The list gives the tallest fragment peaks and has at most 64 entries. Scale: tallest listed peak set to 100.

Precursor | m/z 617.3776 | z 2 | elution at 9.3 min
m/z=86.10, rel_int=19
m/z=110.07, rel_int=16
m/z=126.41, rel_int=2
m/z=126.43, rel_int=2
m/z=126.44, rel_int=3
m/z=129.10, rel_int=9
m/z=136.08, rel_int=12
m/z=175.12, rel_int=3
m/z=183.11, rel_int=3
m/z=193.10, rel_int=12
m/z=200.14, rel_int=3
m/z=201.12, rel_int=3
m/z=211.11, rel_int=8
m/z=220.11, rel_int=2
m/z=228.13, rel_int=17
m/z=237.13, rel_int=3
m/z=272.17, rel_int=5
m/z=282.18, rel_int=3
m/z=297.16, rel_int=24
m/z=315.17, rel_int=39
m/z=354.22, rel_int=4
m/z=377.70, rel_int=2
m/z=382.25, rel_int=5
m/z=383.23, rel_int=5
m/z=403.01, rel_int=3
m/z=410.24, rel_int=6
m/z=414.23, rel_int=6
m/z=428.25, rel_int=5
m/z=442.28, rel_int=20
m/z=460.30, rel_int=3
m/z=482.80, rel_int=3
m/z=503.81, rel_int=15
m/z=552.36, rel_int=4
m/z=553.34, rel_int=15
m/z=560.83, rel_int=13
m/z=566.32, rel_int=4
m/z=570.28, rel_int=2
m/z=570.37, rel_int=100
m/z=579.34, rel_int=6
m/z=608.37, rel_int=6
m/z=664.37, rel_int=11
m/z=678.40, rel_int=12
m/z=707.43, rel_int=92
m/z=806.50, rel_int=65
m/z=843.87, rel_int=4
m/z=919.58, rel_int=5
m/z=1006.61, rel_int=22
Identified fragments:
86.10 imm. L/I
110.07 imm. H
129.10 y1-H2O
183.11 int. SI-H2O
200.14 a2
201.12 int. SI
211.11 b2-NH3
228.13 b2
237.13 int. VH
297.16 b3-H2O
315.17 b3
354.22 y6++
410.24 b4-H2O
414.23 int. NSIV
428.25 b4
460.30 y8++
503.81 y9++
560.83 y10++
570.37 y5
608.37 parent-H2O++
664.37 b6
707.43 y6
806.50 y7
919.58 y8
1006.61 y9
Proposed peptides:
- LNSIVHPAVRK - secure
Mods: none
Precursor mass error: +4.3 ppm
Intensity explained: 79%
Bond coverage: 6 of 10
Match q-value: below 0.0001
Protein: Dephospho-CoA kinase (SMACR_06457, A0A8S8ZNR2)
Residues: 105-115
Taxon: Sordaria macrospora

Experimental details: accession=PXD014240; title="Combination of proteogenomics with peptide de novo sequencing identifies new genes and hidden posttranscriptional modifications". The sample analysed here came from Sordaria macrospora. Conditions of this sample: strain: R19027 (wild type); genotype: wild type; genome: PRJNA391581; material: mycelium; time: 7 days; medium: BMM liquid medium; method: trypsin digestion, pH 8. The digesting enzyme was trypsin.